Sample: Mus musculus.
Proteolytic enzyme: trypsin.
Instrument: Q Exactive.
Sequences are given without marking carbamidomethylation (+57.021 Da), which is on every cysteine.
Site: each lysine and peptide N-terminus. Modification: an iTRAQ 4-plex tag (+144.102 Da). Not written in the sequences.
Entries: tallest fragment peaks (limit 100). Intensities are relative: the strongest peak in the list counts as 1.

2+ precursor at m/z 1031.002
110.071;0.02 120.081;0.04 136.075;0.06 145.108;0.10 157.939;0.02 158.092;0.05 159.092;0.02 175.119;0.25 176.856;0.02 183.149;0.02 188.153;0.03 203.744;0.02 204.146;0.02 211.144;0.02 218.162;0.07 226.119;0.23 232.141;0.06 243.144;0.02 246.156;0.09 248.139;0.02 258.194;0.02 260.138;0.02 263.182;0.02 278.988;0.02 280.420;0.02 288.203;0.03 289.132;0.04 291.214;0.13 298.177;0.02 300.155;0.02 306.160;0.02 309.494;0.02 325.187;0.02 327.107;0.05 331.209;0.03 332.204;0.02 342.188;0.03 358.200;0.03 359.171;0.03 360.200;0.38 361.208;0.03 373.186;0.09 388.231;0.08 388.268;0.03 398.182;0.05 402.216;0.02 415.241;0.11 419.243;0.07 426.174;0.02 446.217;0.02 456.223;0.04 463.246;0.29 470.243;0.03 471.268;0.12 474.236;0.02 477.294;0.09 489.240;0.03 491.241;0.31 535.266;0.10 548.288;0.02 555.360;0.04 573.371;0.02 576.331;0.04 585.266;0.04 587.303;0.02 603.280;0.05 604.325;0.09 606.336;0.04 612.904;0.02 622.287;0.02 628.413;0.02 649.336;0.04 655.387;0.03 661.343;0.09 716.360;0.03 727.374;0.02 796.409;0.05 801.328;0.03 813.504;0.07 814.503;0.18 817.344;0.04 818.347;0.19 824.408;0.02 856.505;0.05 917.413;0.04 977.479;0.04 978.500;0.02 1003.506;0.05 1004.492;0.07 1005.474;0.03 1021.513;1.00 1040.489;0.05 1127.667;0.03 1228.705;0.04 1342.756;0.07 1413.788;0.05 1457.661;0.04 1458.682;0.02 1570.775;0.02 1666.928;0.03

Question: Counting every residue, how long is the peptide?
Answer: Length: 16 residues.

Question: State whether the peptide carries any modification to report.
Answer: No modification to report.

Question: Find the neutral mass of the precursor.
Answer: First m/z − 1.00728, then × 2: 2059.989 Da.

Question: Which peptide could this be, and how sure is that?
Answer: TNMLGYTDPQFTELMR 99%

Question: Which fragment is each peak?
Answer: 175.119: y1, 306.160: y2, 419.243: y3, 548.288: y4, 649.336: y5, 796.409: y6, 1021.513: y8, 1457.661: y12, 1570.775: y13, 246.156: b1, 360.200: b2, 491.241: b3, 604.325: b4, 661.343: b5, 824.408: b6, 1040.489: b8, 158.092: y1-NH3, 289.132: y2-NH3, 402.216: y3-NH3, 1003.506: y8-H2O, 1004.492: y8-NH3, 342.188: b2-H2O, 587.303: b4-NH3, 218.162: a1, 332.204: a2, 463.246: a3, 576.331: a4, 226.119: internal PQ, 373.186: internal PQF, 474.236: internal PQFT, 603.280: internal PQFTE, 716.360: internal PQFTEL, 120.081: imm. F, 136.075: imm. Y, 145.108: cleaved tag